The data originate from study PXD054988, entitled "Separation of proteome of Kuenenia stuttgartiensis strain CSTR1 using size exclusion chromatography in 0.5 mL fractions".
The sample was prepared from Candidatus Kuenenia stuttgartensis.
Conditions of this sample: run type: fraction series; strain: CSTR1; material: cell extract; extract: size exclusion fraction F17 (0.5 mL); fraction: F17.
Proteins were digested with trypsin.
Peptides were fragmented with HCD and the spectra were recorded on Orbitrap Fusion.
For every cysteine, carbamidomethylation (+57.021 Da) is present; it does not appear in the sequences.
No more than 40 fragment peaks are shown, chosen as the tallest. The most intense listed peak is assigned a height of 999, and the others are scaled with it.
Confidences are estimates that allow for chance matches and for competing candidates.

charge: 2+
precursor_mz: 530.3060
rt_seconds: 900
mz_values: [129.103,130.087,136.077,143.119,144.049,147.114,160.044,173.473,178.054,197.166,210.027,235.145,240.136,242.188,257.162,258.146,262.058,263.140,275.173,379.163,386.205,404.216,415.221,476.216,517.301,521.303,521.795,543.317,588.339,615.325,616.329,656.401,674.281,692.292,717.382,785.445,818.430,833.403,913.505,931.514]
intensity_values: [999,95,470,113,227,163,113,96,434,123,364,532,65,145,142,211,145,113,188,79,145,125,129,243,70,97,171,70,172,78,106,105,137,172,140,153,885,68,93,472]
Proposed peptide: KLTEAIEQK, near certain
Molecular formula: C46H82N12O16 | Mass error: +0.3 ppm | Intensity explained: 56% | Bond coverage: 8 of 8 | Stretches of unproven order: none
Annotated peaks:
y_1-H2O: 129.103
y_1-NH3: 130.087
y_1: 147.114
b_2: 242.188
y_2-H2O: 257.162
y_2-NH3: 258.146
y_2: 275.173
y_3-H2O: 386.205
y_3: 404.216
internal LTEA: 415.221
y_4: 517.301
parent-H2O++: 521.303
parent-NH3++: 521.795
b_5: 543.317
y_5: 588.339
b_6: 656.401
y_6: 717.382
b_7: 785.445
y_7: 818.430
b_8: 913.505
y_8: 931.514